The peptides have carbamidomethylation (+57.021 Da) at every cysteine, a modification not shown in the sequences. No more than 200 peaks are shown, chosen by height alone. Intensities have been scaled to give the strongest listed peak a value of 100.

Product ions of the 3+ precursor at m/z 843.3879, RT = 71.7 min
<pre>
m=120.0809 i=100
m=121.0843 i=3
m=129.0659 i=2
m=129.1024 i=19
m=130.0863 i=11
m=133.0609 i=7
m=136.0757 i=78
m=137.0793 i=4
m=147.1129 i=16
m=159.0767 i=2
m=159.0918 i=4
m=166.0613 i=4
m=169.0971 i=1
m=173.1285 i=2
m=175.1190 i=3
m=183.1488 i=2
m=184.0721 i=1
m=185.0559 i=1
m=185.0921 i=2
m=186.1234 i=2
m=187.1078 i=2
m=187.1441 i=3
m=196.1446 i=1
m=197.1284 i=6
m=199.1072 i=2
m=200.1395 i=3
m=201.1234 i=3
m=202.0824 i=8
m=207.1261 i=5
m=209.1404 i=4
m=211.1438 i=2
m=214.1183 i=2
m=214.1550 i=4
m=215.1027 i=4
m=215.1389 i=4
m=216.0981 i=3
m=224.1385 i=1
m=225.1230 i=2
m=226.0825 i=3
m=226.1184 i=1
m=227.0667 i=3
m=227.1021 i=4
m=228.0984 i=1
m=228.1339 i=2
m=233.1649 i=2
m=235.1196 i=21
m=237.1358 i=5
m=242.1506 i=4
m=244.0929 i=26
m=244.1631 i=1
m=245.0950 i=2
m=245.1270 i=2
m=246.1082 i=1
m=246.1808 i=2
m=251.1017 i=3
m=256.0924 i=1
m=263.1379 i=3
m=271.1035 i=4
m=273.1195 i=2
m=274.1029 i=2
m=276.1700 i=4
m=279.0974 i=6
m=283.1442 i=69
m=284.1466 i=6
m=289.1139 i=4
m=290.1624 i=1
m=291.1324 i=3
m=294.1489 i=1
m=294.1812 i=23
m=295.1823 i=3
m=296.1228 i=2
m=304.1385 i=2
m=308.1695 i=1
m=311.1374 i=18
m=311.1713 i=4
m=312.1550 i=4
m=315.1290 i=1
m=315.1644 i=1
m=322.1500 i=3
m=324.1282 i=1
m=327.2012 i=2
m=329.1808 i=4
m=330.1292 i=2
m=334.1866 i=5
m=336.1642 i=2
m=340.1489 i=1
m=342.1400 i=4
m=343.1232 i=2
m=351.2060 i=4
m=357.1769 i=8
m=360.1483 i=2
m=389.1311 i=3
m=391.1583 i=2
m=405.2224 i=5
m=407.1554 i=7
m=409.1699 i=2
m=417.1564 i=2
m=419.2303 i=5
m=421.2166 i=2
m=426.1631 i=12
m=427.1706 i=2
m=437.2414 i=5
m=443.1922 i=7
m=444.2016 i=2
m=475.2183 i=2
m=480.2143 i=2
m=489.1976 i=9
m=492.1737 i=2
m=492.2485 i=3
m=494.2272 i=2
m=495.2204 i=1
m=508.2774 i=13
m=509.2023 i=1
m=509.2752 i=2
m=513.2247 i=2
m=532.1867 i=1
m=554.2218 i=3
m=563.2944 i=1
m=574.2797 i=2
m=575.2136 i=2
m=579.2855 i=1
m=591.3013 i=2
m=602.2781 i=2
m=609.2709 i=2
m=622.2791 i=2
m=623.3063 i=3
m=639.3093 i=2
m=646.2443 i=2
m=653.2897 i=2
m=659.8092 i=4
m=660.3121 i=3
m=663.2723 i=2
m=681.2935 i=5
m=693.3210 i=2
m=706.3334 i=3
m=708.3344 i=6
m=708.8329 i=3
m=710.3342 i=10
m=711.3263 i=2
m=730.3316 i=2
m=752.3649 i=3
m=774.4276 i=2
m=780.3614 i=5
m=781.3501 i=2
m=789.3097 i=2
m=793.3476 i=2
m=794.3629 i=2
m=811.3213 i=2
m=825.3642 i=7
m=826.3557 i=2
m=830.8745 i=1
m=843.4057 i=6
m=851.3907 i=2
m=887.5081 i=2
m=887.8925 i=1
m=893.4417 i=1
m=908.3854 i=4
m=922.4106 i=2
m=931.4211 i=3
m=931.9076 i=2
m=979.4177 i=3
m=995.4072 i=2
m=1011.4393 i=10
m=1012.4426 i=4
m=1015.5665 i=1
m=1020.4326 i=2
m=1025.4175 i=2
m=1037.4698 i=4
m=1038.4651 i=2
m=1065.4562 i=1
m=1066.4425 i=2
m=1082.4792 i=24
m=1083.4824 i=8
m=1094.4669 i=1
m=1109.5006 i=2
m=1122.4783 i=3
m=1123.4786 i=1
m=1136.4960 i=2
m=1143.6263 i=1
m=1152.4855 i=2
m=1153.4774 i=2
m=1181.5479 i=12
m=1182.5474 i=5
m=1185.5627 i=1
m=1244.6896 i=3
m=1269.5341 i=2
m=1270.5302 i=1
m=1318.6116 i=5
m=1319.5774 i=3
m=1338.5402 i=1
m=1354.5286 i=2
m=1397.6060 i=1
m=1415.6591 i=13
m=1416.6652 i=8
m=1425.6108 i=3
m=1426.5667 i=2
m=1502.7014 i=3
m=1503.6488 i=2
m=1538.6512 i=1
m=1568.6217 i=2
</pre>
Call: FYDQLSNSASPHVAWDSDAE(me)FK
Conf.: 90%
Molecular formula: C114H158N28O38
Monoisotopic mass: 2527.1292 Da
Error: +5.0 ppm
Species: Treponema denticola
Observed mass: 2527.142 Da
Order not shown by the fragments: S6-N7, S8-A9
Matched peaks: y(1) (147.1129), y(2) (294.1812), y(3) (437.2414), y(4) (508.2774), y(5) (623.3063), y(5)++ (312.1550), y(6) (710.3342), y(7) (825.3642), y(8) (1011.4393), y(9) (1082.4792), y(10) (1181.5479), y(11) (1318.6116), y(11)++ (659.8092), y(12) (1415.6591), y(12)++ (708.3344), y(13) (1502.7014), y(15)++ (830.8745), y(17)++ (931.4211), y(20)++ (1109.5006), y(21)+++ (794.3629), b(2) (311.1374), b(3) (426.1631), b(4) (554.2218), y(1)-H2O (129.1024), y(1)-NH3 (130.0863), y(2)-H2O (276.1700), y(3)-H2O (419.2303), y(9)-NH3 (1065.4562), y(17)-H2O++ (922.4106), a(2) (283.1442), int. SA (159.0767), int. LS-CO (173.1285), int. SN-H2O (184.0721), int. SP (185.0921), int. AE(me)-CO (187.1078), int. LS (201.1234), int. SN (202.0824), int. PH-CO (207.1261), int. HV-CO (209.1404), int. QL-CO (214.1550), int. AE(me) (215.1027), int. DQ-CO (216.0981), int. SAS-H2O (228.0984), int. PH (235.1196), int. HV (237.1358), int. QL (242.1506), int. DQ (244.0929), int. SAS (246.1082), int. YD-CO (251.1017), int. SDA-H2O (256.0924), int. E(me)F-CO (263.1379), int. SNS-H2O (271.1035), int. NSA (273.1195), int. SDA (274.1029), int. YD (279.0974), int. SNS (289.1139), int. E(me)F (291.1324), int. SPH-H2O (304.1385), int. HVA (308.1695), int. QLS-H2O (311.1713), int. LSN (315.1644), int. SPH (322.1500), int. QLS (329.1808), int. DAE(me) (330.1292), int. PHV (334.1866), int. DQL (357.1769), int. DSDA (389.1311), int. PHVA (405.2224), int. YDQ (407.1554), int. SPHV (421.2166), int. PHVAW (591.3013), int. PHVAWD (706.3334), imm. F (120.0809), imm. Y (136.0757), imm. W (159.0918), imm. F 13C (121.0843), imm. Y 13C (137.0793), int. DQ 13C (245.0950), a(2) 13C (284.1466), y(2) 13C (295.1823), b(3) 13C (427.1706), y(11)++ 13C (660.3121), y(12)++ 13C (708.8329), y(8) 13C (1012.4426), y(9) 13C (1083.4824), y(10) 13C (1182.5474), y(12) 13C (1416.6652)

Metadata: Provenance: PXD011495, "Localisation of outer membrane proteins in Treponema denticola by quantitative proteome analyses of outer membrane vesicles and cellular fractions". Sample: Treponema denticola ATCC 35405. Sample conditions: strain: ATCC 35405. Protease used: trypsin. Instrument | Q Exactive.